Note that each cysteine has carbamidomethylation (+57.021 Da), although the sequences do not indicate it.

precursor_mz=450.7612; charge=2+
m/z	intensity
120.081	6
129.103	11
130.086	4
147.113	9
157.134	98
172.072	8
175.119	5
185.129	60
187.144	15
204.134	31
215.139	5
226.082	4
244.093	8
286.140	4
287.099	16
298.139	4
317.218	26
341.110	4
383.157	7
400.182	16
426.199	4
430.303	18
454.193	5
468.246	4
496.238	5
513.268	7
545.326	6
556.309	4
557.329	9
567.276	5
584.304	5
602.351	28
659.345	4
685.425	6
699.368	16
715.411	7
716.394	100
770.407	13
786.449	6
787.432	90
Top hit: IANGDLLGK - very strong, 99%
Mods: none
Chemical formula: C39H69N11O13
Monoisotopic mass: 899.5076 Da
Bond coverage: 8 of 8
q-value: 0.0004
Species: Burkholderia thailandensis
Marked peaks:
129.10	y1-H2O
130.09	y1-NH3
147.11	y1
157.13	a2
172.07	internal NG
185.13	b2
204.13	y2
286.14	internal GDL
287.10	internal NGD
317.22	y3
400.18	internal NGDL
430.30	y4
454.19	b5-NH3
545.33	y5
556.31	a6
567.28	b6-NH3
584.30	b6
602.35	y6
699.37	y7-NH3
716.39	y7
770.41	y8-NH3
787.43	y8

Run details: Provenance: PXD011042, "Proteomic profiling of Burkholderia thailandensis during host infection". Organisms in this study: Homo sapiens and Burkholderia thailandensis. Click reaction with biotin-alkyne and streptavidin enrichment; short SDS-PAGE lane cut into 10 bands, in-gel trypsin digestion; nanoLC C18 coupled to Q Exactive, data-dependent top-15, label-free spectral counting. Conditions of this sample: extract: total lysate (input); fraction: gel band 10. Protease for the digest: trypsin. Which instrument? Q Exactive.